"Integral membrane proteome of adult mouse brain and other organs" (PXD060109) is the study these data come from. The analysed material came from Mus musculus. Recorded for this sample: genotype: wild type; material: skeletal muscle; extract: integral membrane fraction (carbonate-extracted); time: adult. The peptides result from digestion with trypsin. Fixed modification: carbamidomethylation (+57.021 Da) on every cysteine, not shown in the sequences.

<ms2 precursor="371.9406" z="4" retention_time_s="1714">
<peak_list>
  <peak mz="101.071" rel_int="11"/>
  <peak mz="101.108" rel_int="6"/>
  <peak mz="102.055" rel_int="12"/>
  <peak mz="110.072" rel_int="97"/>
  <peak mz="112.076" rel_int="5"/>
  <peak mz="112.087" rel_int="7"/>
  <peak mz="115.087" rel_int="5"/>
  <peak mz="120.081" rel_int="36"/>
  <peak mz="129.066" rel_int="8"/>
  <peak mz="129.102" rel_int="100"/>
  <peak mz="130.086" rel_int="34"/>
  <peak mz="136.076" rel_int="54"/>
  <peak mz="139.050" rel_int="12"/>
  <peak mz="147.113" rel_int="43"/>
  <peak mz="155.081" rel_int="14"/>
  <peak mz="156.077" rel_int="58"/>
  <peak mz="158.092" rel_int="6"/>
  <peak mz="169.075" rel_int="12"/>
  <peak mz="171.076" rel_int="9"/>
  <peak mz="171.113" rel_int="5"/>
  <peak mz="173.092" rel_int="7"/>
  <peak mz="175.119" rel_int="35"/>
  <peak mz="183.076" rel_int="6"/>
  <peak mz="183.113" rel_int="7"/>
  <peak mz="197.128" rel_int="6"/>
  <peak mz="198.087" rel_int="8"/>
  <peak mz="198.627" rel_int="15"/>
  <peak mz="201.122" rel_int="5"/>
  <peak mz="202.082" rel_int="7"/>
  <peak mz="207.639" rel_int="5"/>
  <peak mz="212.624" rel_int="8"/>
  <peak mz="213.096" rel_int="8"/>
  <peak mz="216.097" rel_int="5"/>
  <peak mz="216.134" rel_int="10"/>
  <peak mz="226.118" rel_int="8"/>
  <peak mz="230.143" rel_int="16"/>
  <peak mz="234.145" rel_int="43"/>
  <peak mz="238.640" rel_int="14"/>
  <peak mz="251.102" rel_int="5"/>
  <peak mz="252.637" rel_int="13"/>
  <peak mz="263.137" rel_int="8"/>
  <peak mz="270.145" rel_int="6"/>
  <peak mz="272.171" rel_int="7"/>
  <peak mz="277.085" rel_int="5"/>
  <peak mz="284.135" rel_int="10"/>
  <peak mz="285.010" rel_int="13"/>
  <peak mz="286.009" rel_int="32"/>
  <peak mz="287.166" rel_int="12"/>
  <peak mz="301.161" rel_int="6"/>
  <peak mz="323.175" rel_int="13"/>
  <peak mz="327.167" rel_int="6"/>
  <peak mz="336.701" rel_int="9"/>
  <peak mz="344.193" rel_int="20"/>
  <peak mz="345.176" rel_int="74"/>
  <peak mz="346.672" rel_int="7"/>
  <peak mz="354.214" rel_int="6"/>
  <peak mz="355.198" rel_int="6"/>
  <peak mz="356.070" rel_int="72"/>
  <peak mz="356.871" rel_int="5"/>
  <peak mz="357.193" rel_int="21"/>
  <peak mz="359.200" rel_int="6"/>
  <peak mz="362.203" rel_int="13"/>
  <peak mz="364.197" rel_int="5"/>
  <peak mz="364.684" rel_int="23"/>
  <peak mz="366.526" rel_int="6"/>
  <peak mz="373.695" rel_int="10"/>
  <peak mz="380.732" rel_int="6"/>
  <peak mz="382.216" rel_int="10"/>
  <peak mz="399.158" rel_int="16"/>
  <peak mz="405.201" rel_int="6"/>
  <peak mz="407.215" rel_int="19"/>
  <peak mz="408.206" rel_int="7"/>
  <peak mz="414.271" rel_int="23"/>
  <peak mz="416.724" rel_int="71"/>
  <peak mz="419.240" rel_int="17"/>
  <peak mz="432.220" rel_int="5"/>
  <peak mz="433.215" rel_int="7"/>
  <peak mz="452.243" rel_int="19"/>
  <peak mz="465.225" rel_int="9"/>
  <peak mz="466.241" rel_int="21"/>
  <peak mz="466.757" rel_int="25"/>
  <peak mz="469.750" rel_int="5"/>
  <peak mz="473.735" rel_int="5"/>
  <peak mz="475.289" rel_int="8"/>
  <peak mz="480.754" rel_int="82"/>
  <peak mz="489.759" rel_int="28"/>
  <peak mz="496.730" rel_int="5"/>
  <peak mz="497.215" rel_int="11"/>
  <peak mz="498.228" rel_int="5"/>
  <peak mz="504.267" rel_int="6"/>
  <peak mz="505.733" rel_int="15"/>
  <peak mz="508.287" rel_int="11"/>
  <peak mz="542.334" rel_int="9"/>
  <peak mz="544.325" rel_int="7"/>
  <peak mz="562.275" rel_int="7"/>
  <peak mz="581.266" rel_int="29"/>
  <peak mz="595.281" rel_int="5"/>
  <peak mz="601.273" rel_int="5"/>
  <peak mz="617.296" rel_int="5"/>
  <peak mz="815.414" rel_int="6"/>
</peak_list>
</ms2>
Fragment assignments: {"y1+": 147.113, "y2+": 234.145, "y3+": 362.203, "y4+": 475.289, "b2++": 129.102, "b6++": 405.201, "b8++": 505.733, "b9++": 562.275, "y1-NH3+": 130.086, "y2-H2O+": 216.134, "y3-H2O+": 344.193, "y3-NH3+": 345.176, "y3-NH3++": 173.092, "b8-H2O++": 496.730, "b8-NH3++": 497.215, "b10-H2O++": 617.296, "a1+": 101.108, "imm(Q)": 101.071, "imm(E)": 102.055, "imm(F)": 120.081}
Hits:
- KKEFEM(ox)SNLQSK (prob. 99%)
PTMs: oxidation on M6; Precursor mass error: -0.5 ppm; Precursor neutral mass: 1483.733 Da